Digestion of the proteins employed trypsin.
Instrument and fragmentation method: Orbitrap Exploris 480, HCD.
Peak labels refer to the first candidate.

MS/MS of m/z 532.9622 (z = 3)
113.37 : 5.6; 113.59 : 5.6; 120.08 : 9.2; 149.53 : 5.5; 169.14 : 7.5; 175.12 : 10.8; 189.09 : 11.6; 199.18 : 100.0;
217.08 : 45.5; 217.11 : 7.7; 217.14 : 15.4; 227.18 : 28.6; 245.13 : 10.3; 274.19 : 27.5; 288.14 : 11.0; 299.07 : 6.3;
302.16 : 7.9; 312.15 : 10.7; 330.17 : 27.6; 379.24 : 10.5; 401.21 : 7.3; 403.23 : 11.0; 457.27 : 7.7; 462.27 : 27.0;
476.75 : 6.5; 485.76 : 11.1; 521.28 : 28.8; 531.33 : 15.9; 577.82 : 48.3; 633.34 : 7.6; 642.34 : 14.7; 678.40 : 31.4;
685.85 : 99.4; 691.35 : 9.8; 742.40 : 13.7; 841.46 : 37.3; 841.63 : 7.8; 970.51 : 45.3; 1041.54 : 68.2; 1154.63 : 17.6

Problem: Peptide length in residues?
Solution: Peptide length = 13 residues.

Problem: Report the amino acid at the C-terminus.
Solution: R = arginine.

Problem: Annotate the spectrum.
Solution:
mz,ion
175.12,y1 +R
274.19,y2 +V
403.23,y3 +E
531.33,y4 +K
678.40,y5 +F
841.46,y6 +Y
970.51,y7 +E
485.76,y7^2
1041.54,y8 +A
521.28,y8^2
1154.63,y9 +I
577.82,y9^2
642.34,y10^2 +E
685.85,y11^2 +S
742.40,y12^2 +L
227.18,b2 +LL
476.75,y7-H2O^2
633.34,y10-H2O^2
199.18,a2
189.09,int(SE-CO)
217.08,int(SE)
330.17,int(LSE)
401.21,int(SEIA)
120.08,F immonium

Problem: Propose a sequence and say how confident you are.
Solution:
1. LLSEIAEYFKEVR: confident

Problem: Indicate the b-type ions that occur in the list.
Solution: b2.